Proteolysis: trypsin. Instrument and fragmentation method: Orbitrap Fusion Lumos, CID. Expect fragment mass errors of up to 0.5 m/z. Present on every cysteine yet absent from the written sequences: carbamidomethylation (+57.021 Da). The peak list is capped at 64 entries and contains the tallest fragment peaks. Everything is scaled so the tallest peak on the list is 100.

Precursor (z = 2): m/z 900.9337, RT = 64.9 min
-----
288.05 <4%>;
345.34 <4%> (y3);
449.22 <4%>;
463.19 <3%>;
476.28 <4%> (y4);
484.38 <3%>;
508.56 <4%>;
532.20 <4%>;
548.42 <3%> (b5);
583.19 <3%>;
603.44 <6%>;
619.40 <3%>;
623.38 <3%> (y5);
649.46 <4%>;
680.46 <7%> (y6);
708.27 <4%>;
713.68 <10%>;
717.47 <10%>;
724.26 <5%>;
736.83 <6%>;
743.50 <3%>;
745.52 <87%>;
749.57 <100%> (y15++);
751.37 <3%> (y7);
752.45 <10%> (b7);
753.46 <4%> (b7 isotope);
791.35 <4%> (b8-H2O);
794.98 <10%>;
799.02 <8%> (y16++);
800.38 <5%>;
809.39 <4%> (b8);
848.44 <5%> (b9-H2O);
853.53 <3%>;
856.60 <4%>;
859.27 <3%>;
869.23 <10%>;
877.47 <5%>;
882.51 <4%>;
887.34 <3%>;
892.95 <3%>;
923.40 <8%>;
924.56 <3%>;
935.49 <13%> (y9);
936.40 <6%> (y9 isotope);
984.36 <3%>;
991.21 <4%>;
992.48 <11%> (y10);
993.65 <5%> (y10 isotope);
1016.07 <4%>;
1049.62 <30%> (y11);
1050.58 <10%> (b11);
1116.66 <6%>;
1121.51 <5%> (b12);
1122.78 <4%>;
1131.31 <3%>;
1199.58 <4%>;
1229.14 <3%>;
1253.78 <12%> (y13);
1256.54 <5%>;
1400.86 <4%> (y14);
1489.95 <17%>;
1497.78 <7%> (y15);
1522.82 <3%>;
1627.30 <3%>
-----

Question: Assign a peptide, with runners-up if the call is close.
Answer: FGVPM(ox)GFGGPSAGFMAVR
Confidence: firm, 99%

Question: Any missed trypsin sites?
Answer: Zero missed sites.